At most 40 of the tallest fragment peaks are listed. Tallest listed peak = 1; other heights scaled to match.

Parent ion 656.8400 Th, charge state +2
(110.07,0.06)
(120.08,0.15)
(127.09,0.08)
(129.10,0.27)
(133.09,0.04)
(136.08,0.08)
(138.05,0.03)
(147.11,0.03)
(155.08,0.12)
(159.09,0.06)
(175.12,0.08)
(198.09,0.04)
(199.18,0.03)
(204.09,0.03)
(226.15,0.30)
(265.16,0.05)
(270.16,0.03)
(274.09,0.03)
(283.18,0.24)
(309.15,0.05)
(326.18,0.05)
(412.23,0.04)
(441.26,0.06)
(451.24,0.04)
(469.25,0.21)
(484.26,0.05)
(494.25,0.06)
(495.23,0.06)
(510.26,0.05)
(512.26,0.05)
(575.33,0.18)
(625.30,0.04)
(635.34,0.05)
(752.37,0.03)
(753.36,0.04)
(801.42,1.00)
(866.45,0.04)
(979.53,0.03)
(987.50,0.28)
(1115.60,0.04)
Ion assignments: y7 = 801.42, PK internal = 226.15, y8 = 987.50, y5 = 575.33, immonium F = 120.08, y1 = 175.12, b4-NH3 = 495.23, immonium W = 159.09, y8^2 = 494.25, b4 = 512.26, b3-NH3 = 309.15, b3 = 326.18, a4 = 484.26, PKW internal = 412.23, y9 = 1115.60, b2 = 198.09
Top hit: (+43.01)-GPKWPEPVFGR
Assignment confidence: 0.90
Chemical formula: C62H89N17O15
Share of listed intensity explained: 59%
Observed mass: 1311.665 Da
Stretches of unproven order: G1-P2, P5-E6, P7-G10

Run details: The sample originates from Homo sapiens. Recorded for this sample: material: urine; clinical group: healthy; extract: protein fraction (ultrafiltration retentate, digested); fraction: fraction 6; method: LC-MS/MS, Q Exactive. Fragmented using HCD.